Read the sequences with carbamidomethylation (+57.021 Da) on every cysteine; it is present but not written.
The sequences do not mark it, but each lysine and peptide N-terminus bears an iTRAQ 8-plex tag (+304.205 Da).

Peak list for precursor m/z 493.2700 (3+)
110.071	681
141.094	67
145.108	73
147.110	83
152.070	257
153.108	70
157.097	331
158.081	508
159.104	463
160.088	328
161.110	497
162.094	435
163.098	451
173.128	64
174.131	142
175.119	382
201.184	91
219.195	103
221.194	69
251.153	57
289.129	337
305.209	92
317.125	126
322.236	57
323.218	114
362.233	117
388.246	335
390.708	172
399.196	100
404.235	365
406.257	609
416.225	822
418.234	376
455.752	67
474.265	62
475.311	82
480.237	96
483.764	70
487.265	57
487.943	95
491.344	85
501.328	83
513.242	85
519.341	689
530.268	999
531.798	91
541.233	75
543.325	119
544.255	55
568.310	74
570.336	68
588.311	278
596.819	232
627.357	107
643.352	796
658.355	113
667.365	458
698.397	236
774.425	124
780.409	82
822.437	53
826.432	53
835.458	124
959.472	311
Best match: no reliable match

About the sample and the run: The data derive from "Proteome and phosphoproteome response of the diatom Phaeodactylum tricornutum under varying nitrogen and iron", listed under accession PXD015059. Material from Phaeodactylum tricornutum was analysed. Experimental condition: material: cells. Digestion: trypsin. Which instrument? LTQ Orbitrap Velos.